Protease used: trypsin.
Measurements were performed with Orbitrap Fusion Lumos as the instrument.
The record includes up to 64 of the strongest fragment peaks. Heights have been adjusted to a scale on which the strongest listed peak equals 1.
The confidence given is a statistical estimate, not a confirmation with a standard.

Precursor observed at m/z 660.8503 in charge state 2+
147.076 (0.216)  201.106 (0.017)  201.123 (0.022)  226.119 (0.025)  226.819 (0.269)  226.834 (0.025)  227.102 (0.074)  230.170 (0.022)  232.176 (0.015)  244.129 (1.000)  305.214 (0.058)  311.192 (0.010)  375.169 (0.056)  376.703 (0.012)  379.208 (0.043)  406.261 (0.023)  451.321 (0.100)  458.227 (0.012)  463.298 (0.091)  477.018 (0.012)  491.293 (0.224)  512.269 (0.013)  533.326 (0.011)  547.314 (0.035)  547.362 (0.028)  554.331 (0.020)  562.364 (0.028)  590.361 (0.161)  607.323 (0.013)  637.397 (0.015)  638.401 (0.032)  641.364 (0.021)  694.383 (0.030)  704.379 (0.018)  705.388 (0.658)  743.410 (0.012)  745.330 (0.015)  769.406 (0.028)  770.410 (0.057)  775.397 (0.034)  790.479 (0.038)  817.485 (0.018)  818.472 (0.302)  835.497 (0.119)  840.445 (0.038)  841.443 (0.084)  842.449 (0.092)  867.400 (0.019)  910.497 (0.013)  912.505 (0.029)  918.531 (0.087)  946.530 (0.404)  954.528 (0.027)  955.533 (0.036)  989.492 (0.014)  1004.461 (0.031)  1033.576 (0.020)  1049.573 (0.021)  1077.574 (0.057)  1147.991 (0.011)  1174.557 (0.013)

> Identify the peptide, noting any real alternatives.
* [+304.2071]-WVDLQMPQ [99%]

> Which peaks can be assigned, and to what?
y(2)	244.129
b(3)	705.388
b(5)	946.530
b(4)	818.472
b(1)	491.293
y(1)	147.076
b(2)	590.361
a(1)	463.298
a(5)	918.531
y(2)-NH3	227.102
tag ion	305.214
b(6)	1077.574
y(3)	375.169
a(4)	790.479
a(2)	562.364
y(2)-H2O	226.119
a(6)	1049.573

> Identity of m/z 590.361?
The signal at m/z 590.361 is annotated b(2): the first 2 residues (WV), charge 1+.

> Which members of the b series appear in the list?
b1, b2, b3, b4, b5 and b6.

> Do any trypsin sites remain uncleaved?
No missed cleavages.